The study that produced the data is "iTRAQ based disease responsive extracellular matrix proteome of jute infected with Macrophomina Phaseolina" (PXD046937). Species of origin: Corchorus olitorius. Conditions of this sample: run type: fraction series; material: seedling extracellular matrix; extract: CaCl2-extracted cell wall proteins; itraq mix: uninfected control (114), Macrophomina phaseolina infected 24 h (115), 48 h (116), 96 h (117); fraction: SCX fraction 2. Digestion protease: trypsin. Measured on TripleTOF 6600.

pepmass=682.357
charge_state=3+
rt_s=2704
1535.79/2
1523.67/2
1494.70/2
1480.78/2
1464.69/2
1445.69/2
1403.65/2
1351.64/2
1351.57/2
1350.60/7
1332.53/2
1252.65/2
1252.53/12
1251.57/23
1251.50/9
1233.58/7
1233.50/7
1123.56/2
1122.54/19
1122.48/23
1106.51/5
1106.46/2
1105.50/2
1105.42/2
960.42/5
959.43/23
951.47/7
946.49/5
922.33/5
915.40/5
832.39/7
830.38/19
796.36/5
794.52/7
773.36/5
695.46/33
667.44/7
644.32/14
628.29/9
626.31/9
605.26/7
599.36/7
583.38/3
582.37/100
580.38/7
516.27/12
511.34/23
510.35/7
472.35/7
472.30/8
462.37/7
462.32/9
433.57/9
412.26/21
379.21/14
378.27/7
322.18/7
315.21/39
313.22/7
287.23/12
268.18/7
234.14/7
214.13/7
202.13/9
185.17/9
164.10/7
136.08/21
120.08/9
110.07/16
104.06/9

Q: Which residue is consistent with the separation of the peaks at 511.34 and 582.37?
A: It works out to 71.03, which fits alanine (A) (residue mass 71.04).

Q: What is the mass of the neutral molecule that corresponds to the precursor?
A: Neutral mass: 2044.049 Da; formula: (m/z − 1.00728) × 3.

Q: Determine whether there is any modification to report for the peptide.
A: Modified: yes (an iTRAQ 4-plex tag on the N-terminus).

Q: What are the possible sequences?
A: [+144.1021]-GLPVALVEYEGEQHGFR, probability 0.99

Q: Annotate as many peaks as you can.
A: {"H immonium": 110.07, "Y immonium": 136.08, "b1": 202.13, "b2": 315.21, "y2": 322.18, "y3": 379.21, "b3": 412.26, "b4": 511.34, "y4": 516.27, "b5": 582.37, "y5": 644.32, "b6": 695.46, "y6": 773.36, "b7": 794.52, "y7": 830.38, "y8": 959.43, "y9": 1122.48, "y10-H2O": 1233.50, "y11": 1350.60, "y12-H2O": 1445.69}

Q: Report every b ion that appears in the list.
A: b1, b2, b3, b4, b5, b6 and b7.

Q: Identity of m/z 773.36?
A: m/z 773.36 is labelled y6, which refers to the last 6 residues (EQHGFR), charge 1+.

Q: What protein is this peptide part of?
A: Peptidase S9 prolyl oligopeptidase catalytic domain-containing protein (COLO4_26452, A0A1R3HX00), residues 653 to 669.

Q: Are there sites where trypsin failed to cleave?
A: It has none.